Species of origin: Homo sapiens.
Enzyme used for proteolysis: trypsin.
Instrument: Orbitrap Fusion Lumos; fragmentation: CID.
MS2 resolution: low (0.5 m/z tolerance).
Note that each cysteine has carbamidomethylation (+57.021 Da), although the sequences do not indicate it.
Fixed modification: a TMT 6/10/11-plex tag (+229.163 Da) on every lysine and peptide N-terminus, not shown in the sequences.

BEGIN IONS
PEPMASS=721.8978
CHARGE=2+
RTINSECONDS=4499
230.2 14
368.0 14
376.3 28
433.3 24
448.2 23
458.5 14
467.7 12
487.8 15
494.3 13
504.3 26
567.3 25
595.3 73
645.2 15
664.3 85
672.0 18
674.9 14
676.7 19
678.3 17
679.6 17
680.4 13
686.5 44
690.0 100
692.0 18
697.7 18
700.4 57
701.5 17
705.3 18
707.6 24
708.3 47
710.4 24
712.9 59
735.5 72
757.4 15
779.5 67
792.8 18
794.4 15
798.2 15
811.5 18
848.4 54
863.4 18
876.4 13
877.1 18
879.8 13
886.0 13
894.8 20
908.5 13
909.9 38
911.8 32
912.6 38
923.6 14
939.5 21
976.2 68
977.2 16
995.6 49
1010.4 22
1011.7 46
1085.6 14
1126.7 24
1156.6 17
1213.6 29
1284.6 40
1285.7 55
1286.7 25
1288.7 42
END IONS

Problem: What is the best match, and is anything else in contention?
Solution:
#1 SMFIACAGK (confidence 99%)

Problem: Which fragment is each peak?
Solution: {"y1": 376.3, "y2": 433.3, "y3": 504.3, "y4": 664.3, "y5": 735.5, "y6": 848.4, "y7": 995.6, "y8": 1126.7, "b2": 448.2, "b3": 595.3, "b4": 708.3, "b5": 779.5, "b6": 939.5, "b7": 1010.4, "a3": 567.3, "a4": 680.4, "p-H2O++": 712.9}

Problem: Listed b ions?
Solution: b2, b3, b4, b5, b6 and b7.

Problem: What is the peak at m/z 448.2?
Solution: Assignment for m/z 448.2: b2, i.e. the first 2 residues (SM), charge 1+.

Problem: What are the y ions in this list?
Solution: y1, y2, y3, y4, y5, y6, y7 and y8.